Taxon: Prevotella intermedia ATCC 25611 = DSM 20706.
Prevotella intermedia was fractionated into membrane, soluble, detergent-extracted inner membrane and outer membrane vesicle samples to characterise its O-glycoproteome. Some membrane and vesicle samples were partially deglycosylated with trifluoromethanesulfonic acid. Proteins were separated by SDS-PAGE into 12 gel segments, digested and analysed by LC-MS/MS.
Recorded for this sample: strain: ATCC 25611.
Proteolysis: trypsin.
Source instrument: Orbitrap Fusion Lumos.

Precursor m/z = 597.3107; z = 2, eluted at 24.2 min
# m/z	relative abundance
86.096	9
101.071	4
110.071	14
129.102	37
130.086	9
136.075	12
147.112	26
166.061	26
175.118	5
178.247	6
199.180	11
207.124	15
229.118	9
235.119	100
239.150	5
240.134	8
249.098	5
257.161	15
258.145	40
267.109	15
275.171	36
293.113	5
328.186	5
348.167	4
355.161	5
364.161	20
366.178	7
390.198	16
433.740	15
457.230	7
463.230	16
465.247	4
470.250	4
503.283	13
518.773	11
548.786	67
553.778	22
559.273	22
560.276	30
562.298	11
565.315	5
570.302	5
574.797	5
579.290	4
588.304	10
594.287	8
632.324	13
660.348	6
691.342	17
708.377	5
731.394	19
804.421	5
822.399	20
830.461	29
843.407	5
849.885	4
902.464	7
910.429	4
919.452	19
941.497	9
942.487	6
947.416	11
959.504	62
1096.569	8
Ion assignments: y1 +K (147.112); y2 +Q (275.171); y3 +D (390.198); y4 +L (503.283); y5 +E (632.324); y6 +V (731.394); y7 +V (830.461); y8 +E (959.504); y9 +H (1096.569); y9²⁺ (548.786); b2 +PH (235.119); b3 +E (364.161); b4 +V (463.230); b5 +V (562.298); b6 +E (691.342); b7 +L (804.421); b8 +D (919.452); y1-H2O (129.102); y1-NH3 (130.086); y2-H2O (257.161); y2-NH3 (258.145); y8-H2O (941.497); a2 (207.124); precursor-H2O²⁺ (588.304); int. EV (229.118); int. HE-H2O (249.098); int. HE (267.109); int. EVV (328.186); int. HEV-H2O (348.167); int. HEV (366.178); int. EVVE (457.230); int. HEVV (465.247); imm. L/I (86.096); imm. Q (101.071); imm. H (110.071)
Candidates:
1. PHEVVELDQK - high
Intensity explained: 71%
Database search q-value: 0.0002
Peptide ends: one end was not made by the enzyme
Order not shown by the fragments: none